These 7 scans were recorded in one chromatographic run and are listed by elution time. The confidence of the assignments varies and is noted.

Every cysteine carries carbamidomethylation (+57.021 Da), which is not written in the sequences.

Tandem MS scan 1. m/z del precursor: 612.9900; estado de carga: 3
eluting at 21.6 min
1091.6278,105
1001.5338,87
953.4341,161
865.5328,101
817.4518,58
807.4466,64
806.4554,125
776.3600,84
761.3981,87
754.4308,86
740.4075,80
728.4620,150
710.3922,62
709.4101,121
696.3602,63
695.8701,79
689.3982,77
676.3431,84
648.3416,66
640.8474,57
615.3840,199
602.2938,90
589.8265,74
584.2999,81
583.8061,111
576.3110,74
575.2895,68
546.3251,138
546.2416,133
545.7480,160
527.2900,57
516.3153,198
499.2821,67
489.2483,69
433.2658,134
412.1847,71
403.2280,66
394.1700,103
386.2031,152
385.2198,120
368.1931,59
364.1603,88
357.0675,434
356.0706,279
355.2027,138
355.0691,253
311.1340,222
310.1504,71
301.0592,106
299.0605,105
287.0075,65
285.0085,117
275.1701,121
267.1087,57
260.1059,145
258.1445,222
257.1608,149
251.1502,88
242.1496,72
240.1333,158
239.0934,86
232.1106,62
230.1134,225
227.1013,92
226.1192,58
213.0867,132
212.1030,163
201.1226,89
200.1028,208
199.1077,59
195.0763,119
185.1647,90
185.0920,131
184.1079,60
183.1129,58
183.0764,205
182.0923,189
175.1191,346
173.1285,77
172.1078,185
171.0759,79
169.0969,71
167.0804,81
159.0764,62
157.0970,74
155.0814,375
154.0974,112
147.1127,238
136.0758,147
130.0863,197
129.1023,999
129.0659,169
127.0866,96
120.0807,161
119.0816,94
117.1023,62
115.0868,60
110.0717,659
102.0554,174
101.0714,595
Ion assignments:
mz,ion
129.10,y1-H2O
110.07,immonium H
101.07,a1
147.11,y1
258.14,y2-NH3
311.13,b3-NH3
200.10,b2
183.08,b2-NH3
615.38,y5
516.32,y4
130.09,y1-NH3
182.09,b2-H2O
172.11,a2
102.06,immonium E
953.43,b9-H2O
545.75,b10-H2O^2
386.20,y3-NH3
728.46,y6
257.16,y2-H2O
433.27,y7^2
546.24,b10-NH3^2
275.17,y2
385.22,y3-H2O
1091.63,y9
865.53,y7
602.29,b11-H2O^2
364.16,internal-PEH
695.87,y12-NH3^2
689.40,internal-PEHLVL
589.83,y10^2
576.31,internal-PEHLV
310.15,b3-H2O
412.18,b4-NH3
499.28,y4-NH3
403.23,y3
Match: QAQTQTSPEHLVLQQK via the M+1 peak
Confidence: medium, 80%
Next best: QAQTQ[Deamidated]TSPEHLVLQQK, very low, 10%
Deamidation and a 13C precursor both add about 1 Da.

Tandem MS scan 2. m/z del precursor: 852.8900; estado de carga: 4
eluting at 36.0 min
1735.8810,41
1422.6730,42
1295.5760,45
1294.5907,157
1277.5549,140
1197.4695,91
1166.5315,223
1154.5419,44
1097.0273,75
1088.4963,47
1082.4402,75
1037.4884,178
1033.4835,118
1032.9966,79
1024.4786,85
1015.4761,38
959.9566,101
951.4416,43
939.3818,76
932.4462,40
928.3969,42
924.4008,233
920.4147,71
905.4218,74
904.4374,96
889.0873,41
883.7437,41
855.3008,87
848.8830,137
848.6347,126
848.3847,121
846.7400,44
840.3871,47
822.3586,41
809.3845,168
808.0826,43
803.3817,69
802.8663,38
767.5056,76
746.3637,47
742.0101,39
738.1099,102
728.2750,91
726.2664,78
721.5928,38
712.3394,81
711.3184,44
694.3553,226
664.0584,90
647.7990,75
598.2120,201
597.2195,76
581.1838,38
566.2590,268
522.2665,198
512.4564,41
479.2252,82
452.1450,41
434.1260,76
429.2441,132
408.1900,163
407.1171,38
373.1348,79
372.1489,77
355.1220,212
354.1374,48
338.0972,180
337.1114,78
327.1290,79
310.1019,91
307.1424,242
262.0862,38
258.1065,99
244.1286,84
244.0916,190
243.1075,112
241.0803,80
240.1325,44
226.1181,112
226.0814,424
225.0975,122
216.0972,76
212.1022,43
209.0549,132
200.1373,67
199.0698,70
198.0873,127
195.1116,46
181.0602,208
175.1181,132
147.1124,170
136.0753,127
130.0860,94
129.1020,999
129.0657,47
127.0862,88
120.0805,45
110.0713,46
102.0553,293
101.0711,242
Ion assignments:
mz,ion
129.10,y1-H2O
226.08,b2-NH3
102.06,immonium E
566.26,y5
101.07,a1
307.14,y2
924.40,y8
694.36,y6
1166.53,y10
355.12,b3-NH3
598.21,b5-NH3
244.09,internal-NE
1037.49,y9
147.11,y1
809.38,y7
408.19,y3
1294.59,y11
1277.55,y11-NH3
848.88,precursor-NH3^4 iso1
848.63,precursor-NH3^4
225.10,b2-H2O
848.38,precursor-H2O^4
243.11,b2
959.96,y17-NH3^2
258.11,internal-EQ
904.44,y16^2
130.09,y1-NH3
855.30,b7-H2O
1024.48,y18-NH3^2
244.13,internal-DK
479.23,y4
1033.00,y18^2
373.13,internal-ENE
726.27,b6-H2O
372.15,b3
216.10,internal-NE-CO
597.22,b5-H2O
1097.03,y19^2
647.80,y11^2
354.14,b3-H2O
1154.54,y20^2
1422.67,y12
889.09,y23^3
262.09,internal-TC
Match: QNENEEEN[Deamidated]LDKEQTGNLKQELDDKSATCK
Confidence: low, 40%
Next best: QNENEEENLDKEQ[Deamidated]TGNLKQELDDKSATCK, very low, 25%; QNENEEENLDKEQTGNLKQELDDKSATCK via the M+1 peak, very low, 25%

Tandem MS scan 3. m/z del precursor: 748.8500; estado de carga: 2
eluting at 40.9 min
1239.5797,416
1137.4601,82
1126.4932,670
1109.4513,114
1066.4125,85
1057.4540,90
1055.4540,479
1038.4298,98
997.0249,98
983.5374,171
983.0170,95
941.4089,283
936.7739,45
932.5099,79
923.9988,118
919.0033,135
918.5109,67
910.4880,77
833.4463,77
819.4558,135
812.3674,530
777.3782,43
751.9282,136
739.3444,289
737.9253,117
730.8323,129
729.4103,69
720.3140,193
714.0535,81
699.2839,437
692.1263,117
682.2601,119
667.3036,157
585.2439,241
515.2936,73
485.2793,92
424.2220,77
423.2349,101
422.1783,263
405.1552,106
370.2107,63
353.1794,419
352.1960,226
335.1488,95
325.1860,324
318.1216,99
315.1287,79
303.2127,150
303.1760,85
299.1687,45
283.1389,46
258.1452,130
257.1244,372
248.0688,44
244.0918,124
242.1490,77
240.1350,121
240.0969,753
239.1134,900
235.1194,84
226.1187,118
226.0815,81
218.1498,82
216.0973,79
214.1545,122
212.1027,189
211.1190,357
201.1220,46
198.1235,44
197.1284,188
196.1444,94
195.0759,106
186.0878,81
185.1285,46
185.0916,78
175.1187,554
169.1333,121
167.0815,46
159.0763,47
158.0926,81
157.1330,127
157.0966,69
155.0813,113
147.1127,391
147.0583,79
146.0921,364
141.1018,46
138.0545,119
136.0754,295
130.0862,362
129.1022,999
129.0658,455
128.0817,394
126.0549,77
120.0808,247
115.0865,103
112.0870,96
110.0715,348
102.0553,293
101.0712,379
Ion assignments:
mz,ion
239.11,b2-H2O
240.10,b2-NH3
1126.49,y9
175.12,y1
812.37,y6
1055.45,y8
699.28,y5
353.18,b3-NH3
1239.58,y10
101.07,a1
257.12,b2
136.08,immonium Y
102.06,immonium E
739.34,precursor-H2O^2
941.41,y7
422.18,y3
585.24,y4
352.20,b3-H2O
667.30,b6-NH3
157.13,internal-IA-CO
244.09,internal-NE
214.15,internal-QI-CO
682.26,y5-NH3
1109.45,y9-NH3
405.16,y3-NH3
423.23,b4-H2O
318.12,y2-NH3
1038.43,y8-NH3
112.09,immonium R-NH3
335.15,y2
226.08,internal-NE-H2O
158.09,y1-NH3
186.09,internal-AN
315.13,internal-ANE
216.10,internal-NE-CO
424.22,b4-NH3
242.15,internal-QI
370.21,b3
185.13,internal-IA
299.17,internal-IAN
248.07,internal-SC
Match: QQIANELNYSCR via the M+1 peak
Confidence: fairly high, 90%
Next best: nothing close
Mods: only the fixed ones; Elemental formula: C61H98N20O22S; Explained intensity: 52%

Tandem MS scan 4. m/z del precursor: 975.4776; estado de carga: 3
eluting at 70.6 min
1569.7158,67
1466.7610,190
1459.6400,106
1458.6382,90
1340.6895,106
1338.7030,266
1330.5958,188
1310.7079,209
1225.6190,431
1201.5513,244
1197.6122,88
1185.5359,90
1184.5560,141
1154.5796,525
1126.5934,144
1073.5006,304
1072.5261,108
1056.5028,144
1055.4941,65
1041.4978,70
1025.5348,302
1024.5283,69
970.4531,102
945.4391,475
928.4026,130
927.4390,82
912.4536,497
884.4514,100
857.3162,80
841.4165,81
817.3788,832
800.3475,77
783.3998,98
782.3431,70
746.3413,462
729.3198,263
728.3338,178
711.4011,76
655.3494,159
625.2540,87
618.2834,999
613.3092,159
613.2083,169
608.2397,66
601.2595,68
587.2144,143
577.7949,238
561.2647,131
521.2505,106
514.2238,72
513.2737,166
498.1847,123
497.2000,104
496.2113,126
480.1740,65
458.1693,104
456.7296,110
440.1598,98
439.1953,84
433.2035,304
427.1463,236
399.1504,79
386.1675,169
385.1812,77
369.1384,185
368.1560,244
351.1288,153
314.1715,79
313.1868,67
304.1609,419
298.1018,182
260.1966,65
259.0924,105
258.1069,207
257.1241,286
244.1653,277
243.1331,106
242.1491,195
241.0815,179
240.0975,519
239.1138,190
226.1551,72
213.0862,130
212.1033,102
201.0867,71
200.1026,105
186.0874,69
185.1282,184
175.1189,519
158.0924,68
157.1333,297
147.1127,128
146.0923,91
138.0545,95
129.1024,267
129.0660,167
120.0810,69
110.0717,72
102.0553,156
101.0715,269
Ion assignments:
mz,ion
618.28,y5
817.38,y7
1154.58,b10
175.12,y1
240.10,internal-QE-H2O
912.45,b8
945.44,y8
746.34,y6
1225.62,b11
304.16,y2
433.20,y3
1073.50,y9
1025.53,b9
157.13,a2
257.12,internal-QQ
101.07,immonium Q
1338.70,b12
729.32,y6-NH3
368.16,internal-QQE-H2O
1201.55,y10
577.79,b10^2
1310.71,a12
258.11,internal-QE
242.15,internal-LQ
1466.76,b13
1330.60,y11
185.13,b2
241.08,internal-EE-H2O
728.33,y6-H2O
386.17,internal-QQE
513.27,b9^2
613.31,b11^2
655.35,b6
102.06,immonium E
561.26,y4
928.40,y8-NH3
456.73,b8^2
243.13,internal-EL
1459.64,y12 iso1
200.10,internal-AQ
259.09,internal-EE
884.45,a8
783.40,b7
1458.64,y12
927.44,y8-H2O
314.17,internal-LEA
385.18,internal-QQQ
800.35,y7-NH3
514.22,internal-QQEQ
201.09,internal-EA
186.09,internal-QG
601.26,y5-NH3
158.09,y1-NH3
313.19,internal-LAQ
1055.49,y9-H2O
Match: ALAQRDQELEALQQEQQQAQGQEER
Confidence: high, 99%
Next best: nothing close
Mods: none; Elemental formula: C118H194N40O47; Explained intensity: 71%

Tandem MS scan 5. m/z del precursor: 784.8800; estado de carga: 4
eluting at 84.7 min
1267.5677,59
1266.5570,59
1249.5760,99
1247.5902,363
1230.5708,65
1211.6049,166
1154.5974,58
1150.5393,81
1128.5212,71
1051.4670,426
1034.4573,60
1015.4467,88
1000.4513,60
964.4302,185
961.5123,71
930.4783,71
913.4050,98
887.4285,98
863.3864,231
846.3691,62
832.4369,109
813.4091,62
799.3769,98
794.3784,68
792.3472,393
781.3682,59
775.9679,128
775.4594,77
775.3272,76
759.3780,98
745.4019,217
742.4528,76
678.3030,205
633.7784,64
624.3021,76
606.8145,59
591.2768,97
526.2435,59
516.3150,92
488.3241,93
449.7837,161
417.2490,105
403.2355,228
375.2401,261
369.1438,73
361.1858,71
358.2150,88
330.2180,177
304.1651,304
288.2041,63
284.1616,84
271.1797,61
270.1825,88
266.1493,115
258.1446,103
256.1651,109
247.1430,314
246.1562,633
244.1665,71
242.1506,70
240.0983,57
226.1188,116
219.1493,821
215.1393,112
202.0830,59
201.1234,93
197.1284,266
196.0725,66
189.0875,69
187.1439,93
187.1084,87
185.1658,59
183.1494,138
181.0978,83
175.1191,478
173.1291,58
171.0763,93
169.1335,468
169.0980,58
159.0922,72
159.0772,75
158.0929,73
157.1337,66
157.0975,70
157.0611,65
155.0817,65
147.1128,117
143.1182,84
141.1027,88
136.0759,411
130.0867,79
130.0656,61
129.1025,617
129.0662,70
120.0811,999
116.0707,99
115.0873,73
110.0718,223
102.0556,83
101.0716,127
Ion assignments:
mz,ion
120.08,immonium F
219.15,a2
246.16,y2
129.10,internal-VG-CO
175.12,y1
169.13,internal-PV-CO
1051.47,y10
136.08,immonium Y
792.35,y7
1247.59,y12
247.14,b2
304.17,b3
197.13,internal-PV
375.24,a4
863.39,y8
403.24,b4
110.07,immonium H
678.30,y6
964.43,y9
101.07,immonium Q
226.12,internal-PQ
266.15,internal-PVS-H2O
256.17,internal-VGV
591.28,y5
488.32,a5
171.08,internal-ST-H2O
516.32,b5
141.10,internal-AP-CO
270.18,internal-GVI
187.11,internal-SV
284.16,internal-PVS
181.10,y3^2
102.06,immonium E
1150.54,y11
624.30,y12^2
775.33,y7-NH3
159.08,internal-SA
158.09,y1-NH3
361.19,y3
129.07,internal-AG
157.10,internal-VG
189.09,internal-ST
1230.57,y12-NH3
846.37,y8-NH3
813.41,b16-H2O^2
1034.46,y10-NH3
526.24,y10^2
202.08,internal-NS
169.10,internal-AP
Match: FVGVIPQYHSSVNSAGSSAPVSTANSTEDAR via the M+1 peak
Confidence: fairly high, 85%
Next best: nothing close
Mods: none; Elemental formula: C133H207N39O49; Explained intensity: 70%

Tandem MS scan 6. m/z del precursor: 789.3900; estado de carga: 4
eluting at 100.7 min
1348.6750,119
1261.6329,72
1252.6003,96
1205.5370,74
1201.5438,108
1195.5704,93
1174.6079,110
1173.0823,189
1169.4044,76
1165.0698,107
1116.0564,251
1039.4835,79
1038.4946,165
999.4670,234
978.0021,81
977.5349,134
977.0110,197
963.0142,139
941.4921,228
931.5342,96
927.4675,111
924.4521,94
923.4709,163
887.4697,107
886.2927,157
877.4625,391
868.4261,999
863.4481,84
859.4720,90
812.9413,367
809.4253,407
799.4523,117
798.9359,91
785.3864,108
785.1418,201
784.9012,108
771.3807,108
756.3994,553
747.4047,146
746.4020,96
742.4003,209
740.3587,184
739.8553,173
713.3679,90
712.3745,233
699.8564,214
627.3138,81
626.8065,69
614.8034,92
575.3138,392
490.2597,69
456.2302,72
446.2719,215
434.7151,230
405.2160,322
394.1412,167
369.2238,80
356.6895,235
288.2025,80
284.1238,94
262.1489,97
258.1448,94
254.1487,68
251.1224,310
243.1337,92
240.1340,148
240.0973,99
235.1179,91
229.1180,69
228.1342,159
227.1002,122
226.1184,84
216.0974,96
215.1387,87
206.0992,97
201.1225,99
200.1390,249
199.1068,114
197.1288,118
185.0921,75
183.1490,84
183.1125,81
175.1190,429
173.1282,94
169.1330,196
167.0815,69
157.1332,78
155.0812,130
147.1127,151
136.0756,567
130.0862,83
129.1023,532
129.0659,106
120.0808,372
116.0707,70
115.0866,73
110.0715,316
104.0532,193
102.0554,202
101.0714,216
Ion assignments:
mz,ion
136.08,immonium Y
756.40,b13^2
175.12,y1
809.43,y7
575.31,y5
877.46,b15^2
812.94,b14^2
405.22,y7^2
110.07,immonium H
1116.06,b19^2
356.69,y6^2
712.37,y6
941.49,b16^2
101.07,immonium Q
446.27,y4
699.86,b12^2
102.06,immonium E
977.01,b17^2
1173.08,b20^2
1038.49,y9
923.47,y8
262.15,y2
614.80,b10^2
Match: SRLNQSQREELGLIEQAYDNPHEALSR via the M+1 peak
Confidence: medium, 70%
Next best: SRLNQSQREELGLIEQAYDN[Deamidated]PHEALSR, very low, 20%

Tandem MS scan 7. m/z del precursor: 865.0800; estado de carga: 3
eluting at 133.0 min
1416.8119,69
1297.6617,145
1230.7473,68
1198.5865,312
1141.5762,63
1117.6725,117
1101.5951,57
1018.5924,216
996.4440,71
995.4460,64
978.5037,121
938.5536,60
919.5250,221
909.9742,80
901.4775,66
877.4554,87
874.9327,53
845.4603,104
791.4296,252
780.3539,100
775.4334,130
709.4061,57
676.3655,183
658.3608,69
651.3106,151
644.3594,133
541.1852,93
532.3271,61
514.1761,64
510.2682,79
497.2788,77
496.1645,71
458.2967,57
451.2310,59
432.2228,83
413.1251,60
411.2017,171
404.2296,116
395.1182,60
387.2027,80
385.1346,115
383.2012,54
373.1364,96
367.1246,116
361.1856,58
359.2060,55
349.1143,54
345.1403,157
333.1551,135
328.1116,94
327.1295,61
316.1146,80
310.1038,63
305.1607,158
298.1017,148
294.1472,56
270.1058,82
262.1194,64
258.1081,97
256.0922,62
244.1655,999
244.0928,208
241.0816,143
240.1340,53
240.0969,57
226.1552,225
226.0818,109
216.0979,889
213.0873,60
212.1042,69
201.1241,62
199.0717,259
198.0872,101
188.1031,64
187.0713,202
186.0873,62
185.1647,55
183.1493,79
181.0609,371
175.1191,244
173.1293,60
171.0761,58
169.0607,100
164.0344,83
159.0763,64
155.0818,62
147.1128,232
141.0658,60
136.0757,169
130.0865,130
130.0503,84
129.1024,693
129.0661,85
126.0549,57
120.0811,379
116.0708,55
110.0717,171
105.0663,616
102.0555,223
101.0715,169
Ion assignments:
mz,ion
244.17,y2
216.10,b2
129.10,y1-H2O
120.08,immonium F
199.07,b2-NH3
791.43,y7
147.11,y1
226.16,y2-H2O
102.06,immonium E
919.53,y8
1018.59,y9
101.07,immonium Q
345.14,b3
298.10,internal-EGE-H2O
644.36,y6
130.09,y1-NH3
385.13,b4-NH3
845.46,y16^2
198.09,b2-H2O
373.14,internal-ENE
328.11,b3-NH3
316.11,internal-EGE
909.97,y17^2
1416.81,y13
1230.75,y11
188.10,a2
514.18,b5-NH3
327.13,b3-H2O
458.30,y4
Match: SQEGENEEGSEGELVVKFGETLPK via the M+1 peak
Confidence: low, 55%
Next best: SQEGEN[Deamidated]EEGSEGELVVKFGETLPK, very low, 35%
Deamidation and a 13C precursor both add about 1 Da.

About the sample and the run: The sample was obtained from Homo sapiens. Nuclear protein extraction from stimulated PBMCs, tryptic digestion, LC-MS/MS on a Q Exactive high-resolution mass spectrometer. Sample details: material: peripheral blood mononuclear cells; treatment: inflammatory stimulation; extract: nuclear proteins; method: Q Exactive LC-MS/MS. Protease used: trypsin. Ions fragmented via HCD.